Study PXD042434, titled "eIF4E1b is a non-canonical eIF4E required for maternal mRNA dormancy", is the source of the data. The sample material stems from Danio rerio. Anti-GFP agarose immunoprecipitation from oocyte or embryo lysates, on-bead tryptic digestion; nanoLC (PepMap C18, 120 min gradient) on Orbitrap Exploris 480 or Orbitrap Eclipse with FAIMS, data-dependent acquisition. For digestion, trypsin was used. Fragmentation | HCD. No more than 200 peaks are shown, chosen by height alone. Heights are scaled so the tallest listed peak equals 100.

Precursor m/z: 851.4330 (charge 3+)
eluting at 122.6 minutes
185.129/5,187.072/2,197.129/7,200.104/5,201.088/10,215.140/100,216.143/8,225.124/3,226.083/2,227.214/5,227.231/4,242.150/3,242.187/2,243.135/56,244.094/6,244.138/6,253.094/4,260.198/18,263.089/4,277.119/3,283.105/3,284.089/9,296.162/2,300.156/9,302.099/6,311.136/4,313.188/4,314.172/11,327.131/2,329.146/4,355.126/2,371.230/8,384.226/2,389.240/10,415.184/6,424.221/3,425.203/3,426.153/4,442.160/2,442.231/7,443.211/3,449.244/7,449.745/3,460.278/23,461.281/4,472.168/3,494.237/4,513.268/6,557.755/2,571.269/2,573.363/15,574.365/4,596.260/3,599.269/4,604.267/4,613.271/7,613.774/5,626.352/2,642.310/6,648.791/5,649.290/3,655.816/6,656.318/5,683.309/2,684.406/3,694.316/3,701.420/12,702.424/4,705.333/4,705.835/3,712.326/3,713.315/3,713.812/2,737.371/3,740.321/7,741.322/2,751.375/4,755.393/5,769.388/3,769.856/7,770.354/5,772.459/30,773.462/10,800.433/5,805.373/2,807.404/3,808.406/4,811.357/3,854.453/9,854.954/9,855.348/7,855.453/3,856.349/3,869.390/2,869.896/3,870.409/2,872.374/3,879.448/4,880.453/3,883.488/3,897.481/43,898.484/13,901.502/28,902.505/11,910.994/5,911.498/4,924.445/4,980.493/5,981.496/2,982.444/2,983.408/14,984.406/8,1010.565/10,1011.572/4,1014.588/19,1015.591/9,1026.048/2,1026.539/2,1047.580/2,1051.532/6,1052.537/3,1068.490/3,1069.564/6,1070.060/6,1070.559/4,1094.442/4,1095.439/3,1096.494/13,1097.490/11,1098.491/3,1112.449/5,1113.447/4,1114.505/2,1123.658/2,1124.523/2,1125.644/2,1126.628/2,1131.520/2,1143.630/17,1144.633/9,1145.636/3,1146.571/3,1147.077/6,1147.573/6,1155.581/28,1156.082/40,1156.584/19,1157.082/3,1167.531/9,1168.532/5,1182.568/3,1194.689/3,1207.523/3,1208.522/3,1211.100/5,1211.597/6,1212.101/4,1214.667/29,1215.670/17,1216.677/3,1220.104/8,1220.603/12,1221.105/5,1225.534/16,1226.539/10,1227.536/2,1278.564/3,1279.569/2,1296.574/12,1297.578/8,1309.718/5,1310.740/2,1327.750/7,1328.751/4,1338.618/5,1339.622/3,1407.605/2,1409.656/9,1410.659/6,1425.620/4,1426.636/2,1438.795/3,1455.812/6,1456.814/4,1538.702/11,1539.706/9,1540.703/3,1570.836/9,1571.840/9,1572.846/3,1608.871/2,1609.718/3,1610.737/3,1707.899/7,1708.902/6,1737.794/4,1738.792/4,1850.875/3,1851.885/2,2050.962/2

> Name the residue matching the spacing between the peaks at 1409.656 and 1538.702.
The observed gap, 129.046, agrees with the residue mass of glutamate (E), 129.043.

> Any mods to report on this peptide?
Yes, the following: deamidation on Q16.

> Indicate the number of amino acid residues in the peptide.
23 residues long.

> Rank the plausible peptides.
{"LEGDSTELHDQIAELQ[Deamidated]AQIAELK": "99%"}

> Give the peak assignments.
m/z 260.198: y2
m/z 389.240: y3
m/z 460.278: y4
m/z 573.363: y5
m/z 701.420: y6
m/z 772.459: y7
m/z 901.502: y8
m/z 1014.588: y9
m/z 1143.630: y10
m/z 1214.667: y11
m/z 1327.750: y12
m/z 1455.812: y13
m/z 1570.836: y14
m/z 1707.899: y15
m/z 854.453: y15++
m/z 910.994: y16++
m/z 1026.048: y18++
m/z 1069.564: y19++
m/z 1155.581: y21++
m/z 1220.104: y22++
m/z 243.135: b2
m/z 300.156: b3
m/z 415.184: b4
m/z 982.444: b9
m/z 1225.534: b11
m/z 613.271: b11++
m/z 1338.618: b12
m/z 1409.656: b13
m/z 705.333: b13++
m/z 1538.702: b14
m/z 769.856: b14++
m/z 242.187: y2-H2O
m/z 371.230: y3-H2O
m/z 883.488: y8-H2O
m/z 1438.795: y13-NH3
m/z 1146.571: y21-H2O++
m/z 1147.077: y21-NH3++
m/z 1211.100: y22-H2O++
m/z 225.124: b2-H2O
m/z 1207.523: b11-H2O
m/z 604.267: b11-H2O++
m/z 215.140: a2
m/z 185.129: int(IA)
m/z 187.072: int(EG)
m/z 200.104: int(AQ)
m/z 201.088: int(AE)
m/z 242.150: int(QI)
m/z 244.094: int(DQ)
m/z 253.094: int(HD)
m/z 284.089: int(EGD-H2O)
m/z 296.162: int(IAE-H2O)
m/z 302.099: int(EGD)
m/z 313.188: int(QIA)
m/z 314.172: int(IAE)
m/z 329.146: int(Q[Deamidated]AQ)
m/z 384.226: int(AQIA)
m/z 442.231: int(QIAE)
m/z 494.237: int(LHDQ)
m/z 216.143: a2 13C
m/z 244.138: b2 13C
m/z 461.281: y4 13C
m/z 574.365: y5 13C
m/z 613.774: b11++ 13C
m/z 702.424: y6 13C
m/z 705.835: b13++ 13C
m/z 770.354: b14++ 13C
m/z 773.462: y7 13C
m/z 854.954: y15++ 13C
m/z 855.453: y15++ 13C2
m/z 902.505: y8 13C
m/z 911.498: y16++ 13C
m/z 1015.591: y9 13C
m/z 1070.060: y19++ 13C
m/z 1070.559: y19++ 13C2
m/z 1144.633: y10 13C
m/z 1145.636: y10 13C2
m/z 1147.573: y21-NH3++ 13C
m/z 1156.082: y21++ 13C
m/z 1156.584: y21++ 13C2
m/z 1157.082: y21++ 13C3
m/z 1208.522: b11-H2O 13C
m/z 1211.597: y22-H2O++ 13C
m/z 1212.101: y22-H2O++ 13C2
m/z 1215.670: y11 13C
m/z 1216.677: y11 13C2
m/z 1220.603: y22++ 13C
m/z 1221.105: y22++ 13C2
m/z 1226.539: b11 13C
m/z 1227.536: b11 13C2
m/z 1328.751: y12 13C
m/z 1339.622: b12 13C
m/z 1410.659: b13 13C
m/z 1456.814: y13 13C
m/z 1539.706: b14 13C
m/z 1540.703: b14 13C2
m/z 1571.840: y14 13C
m/z 1572.846: y14 13C2
m/z 1708.902: y15 13C

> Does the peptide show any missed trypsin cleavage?
None present.

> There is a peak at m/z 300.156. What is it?
It is b3 at m/z 300.156: the first 3 residues (LEG), charge 1+.

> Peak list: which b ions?
b2, b3, b4, b9, b11, b12, b13 and b14.